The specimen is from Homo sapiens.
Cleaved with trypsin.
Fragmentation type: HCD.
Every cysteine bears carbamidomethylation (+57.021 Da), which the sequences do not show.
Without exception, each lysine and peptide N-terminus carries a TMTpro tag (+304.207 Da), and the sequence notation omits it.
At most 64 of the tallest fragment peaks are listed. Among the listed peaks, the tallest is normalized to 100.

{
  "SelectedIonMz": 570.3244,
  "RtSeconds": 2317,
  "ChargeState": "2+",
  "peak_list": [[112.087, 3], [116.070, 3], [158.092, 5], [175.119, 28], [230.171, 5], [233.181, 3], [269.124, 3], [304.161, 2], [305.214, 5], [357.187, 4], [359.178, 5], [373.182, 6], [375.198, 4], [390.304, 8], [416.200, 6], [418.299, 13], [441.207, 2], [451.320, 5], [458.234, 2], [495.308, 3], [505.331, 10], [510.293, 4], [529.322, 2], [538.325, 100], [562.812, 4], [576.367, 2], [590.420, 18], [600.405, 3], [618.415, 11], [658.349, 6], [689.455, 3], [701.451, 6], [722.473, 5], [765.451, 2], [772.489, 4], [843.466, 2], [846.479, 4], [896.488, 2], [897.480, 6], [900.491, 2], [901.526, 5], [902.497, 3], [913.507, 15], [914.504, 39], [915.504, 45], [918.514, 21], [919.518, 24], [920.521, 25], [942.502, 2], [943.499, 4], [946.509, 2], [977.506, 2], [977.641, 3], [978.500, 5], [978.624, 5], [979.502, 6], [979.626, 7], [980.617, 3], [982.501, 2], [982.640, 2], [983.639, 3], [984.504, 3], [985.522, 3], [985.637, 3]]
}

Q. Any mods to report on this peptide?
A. Yes. Modification list: oxidation on M4.

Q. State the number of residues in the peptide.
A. 7 residues.

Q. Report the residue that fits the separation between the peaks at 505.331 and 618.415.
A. gap=113.084; residue=leucine or isoleucine (L/I); residue mass=113.084

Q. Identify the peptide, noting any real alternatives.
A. {"ISIM(ox)AER": 0.99}

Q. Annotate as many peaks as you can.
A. R-NH3 immonium at 112.087; y1-NH3 at 158.092; y1 at 175.119; y2 at 304.161; tag ion at 305.214; y3-H2O at 357.187; y3 at 375.198; a1 at 390.304; b1 at 418.299; y4-CH4SO at 458.234; b2 at 505.331; prec-CH4SO++ at 538.325; a3 at 590.420; b3-H2O at 600.405; b3 at 618.415; y6-CH4SO at 658.349; b4-CH4SO at 701.451; b4 at 765.451; b5-CH4SO at 772.489; b6-CH4SO at 901.526